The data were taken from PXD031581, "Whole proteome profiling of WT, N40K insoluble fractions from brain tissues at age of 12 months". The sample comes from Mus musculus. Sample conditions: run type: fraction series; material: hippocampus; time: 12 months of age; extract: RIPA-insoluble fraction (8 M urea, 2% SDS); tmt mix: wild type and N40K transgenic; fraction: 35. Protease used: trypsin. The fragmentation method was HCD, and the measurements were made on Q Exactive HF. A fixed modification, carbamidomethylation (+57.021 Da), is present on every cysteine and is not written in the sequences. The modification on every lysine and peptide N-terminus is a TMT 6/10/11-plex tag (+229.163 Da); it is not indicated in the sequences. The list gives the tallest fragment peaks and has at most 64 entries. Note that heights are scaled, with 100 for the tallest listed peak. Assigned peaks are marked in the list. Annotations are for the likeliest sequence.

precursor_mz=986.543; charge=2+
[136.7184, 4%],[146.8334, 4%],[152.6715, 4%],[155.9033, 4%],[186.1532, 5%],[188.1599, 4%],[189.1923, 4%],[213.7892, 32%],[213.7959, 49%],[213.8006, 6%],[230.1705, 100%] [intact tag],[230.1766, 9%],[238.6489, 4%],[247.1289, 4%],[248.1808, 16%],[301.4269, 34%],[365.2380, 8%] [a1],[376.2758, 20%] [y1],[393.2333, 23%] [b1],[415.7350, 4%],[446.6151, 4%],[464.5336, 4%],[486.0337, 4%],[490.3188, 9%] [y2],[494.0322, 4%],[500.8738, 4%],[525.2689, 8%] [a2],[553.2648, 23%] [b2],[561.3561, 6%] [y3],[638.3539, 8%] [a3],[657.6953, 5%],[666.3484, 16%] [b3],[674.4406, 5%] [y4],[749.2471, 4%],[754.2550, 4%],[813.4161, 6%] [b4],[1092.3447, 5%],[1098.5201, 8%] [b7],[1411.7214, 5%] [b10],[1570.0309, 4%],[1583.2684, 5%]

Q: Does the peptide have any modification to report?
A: Modifications to report: none.

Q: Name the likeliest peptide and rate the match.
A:
1) YCLFGNNVTLANK (prob. 99%)

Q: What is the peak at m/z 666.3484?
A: The peak at m/z 666.3484 is b3: the first 3 residues (YCL), charge 1+.

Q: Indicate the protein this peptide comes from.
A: Guanylate cyclase soluble subunit alpha-1 (Gucy1a1, Q9ERL9), residues 594 to 606.

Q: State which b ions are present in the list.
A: b1, b2, b3, b4, b7 and b10.

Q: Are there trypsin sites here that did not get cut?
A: There are none.